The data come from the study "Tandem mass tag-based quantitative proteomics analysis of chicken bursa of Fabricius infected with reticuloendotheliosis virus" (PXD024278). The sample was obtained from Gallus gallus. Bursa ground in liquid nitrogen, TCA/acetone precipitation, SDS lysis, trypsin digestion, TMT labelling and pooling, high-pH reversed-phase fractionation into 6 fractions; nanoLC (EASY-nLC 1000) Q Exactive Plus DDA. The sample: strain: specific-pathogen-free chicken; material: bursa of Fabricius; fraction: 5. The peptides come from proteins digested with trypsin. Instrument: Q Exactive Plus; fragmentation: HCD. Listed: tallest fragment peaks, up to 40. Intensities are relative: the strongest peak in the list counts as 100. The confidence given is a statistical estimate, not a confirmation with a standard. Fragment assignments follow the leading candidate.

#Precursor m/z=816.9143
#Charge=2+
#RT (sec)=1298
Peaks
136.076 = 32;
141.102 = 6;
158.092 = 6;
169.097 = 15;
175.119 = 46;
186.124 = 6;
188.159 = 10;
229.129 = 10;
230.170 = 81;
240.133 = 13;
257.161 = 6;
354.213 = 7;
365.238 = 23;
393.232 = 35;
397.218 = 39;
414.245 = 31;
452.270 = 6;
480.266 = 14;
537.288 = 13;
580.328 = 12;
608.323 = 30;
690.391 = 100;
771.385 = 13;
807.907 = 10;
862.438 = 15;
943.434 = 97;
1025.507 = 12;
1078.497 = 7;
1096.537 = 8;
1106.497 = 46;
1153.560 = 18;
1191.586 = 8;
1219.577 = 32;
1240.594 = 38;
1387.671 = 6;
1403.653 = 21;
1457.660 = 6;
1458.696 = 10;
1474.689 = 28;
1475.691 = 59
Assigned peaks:
- 175.119: y1
- 414.245: y4
- 690.391: y6
- 862.438: y8
- 1025.507: y9
- 1096.537: y10
- 1153.560: y11
- 1240.594: y12
- 393.232: b1
- 480.266: b2
- 537.288: b3
- 608.323: b4
- 771.385: b5
- 943.434: b7
- 1106.497: b8
- 1219.577: b9
- 1387.671: b11
- 1458.696: b12
- 158.092: y1-NH3
- 229.129: y2-NH3
- 397.218: y4-NH3
- 365.238: a1
- 452.270: a2
- 580.328: a4
- 1078.497: a8
- 1191.586: a9
- 807.907: p-H2O 2+
- 141.102: PA-CO internal
- 169.097: PA internal
- 240.133: PAA internal
- 136.076: imm(Y)
- 230.170: tag ion
Best hit: [+229.1629]-YSGAYGDYLPAAR
Match probability: 99%
Mods: a TMT 6/10/11-plex tag on the N-terminus | Elemental formula: C72[13C]4H110N17[15N]O22 | Monoisotopic mass: 1631.8147 Da | Backbone bonds with an ion: 10 of 12 | Taxon: Gallus gallus | Residues whose order the peaks leave open: G6-D7, P10-A11